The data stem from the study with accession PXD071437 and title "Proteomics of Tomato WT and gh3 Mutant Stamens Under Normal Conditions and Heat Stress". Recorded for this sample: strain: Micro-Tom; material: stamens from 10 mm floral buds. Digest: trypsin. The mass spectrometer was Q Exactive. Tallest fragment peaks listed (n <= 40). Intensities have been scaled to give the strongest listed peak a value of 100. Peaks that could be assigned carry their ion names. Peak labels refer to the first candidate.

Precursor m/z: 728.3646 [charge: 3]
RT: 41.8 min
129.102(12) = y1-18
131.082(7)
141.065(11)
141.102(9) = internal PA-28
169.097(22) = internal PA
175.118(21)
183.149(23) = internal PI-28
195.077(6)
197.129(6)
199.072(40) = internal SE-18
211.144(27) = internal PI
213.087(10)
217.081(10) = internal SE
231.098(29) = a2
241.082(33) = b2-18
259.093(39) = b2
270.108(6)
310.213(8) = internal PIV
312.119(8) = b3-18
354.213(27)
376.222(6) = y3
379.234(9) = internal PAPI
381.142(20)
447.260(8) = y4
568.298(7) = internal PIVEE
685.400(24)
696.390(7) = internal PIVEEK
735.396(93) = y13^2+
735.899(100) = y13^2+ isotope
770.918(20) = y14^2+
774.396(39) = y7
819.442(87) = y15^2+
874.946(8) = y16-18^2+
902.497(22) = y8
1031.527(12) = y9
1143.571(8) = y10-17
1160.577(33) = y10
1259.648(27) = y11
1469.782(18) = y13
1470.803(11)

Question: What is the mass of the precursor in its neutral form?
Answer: 2182.072 Da; that is (m/z − 1.00728) times 3.

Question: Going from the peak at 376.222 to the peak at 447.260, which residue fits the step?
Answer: The match is alanine (A): gap 71.038, residue mass 71.037.

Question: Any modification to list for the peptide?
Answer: Modifications to report: none.

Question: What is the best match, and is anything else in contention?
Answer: EEASEPAPIVEEKPTEATQK
Est. probability: 0.99

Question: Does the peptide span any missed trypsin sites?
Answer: No.

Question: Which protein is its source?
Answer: Uncharacterized protein (LOC101267652, A0A3Q7EPH8), residues 472 to 491.

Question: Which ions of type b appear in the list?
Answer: b2.

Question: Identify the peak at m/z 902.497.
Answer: That peak, m/z 902.497, is y8: the last 8 residues (KPTEATQK), charge 1+.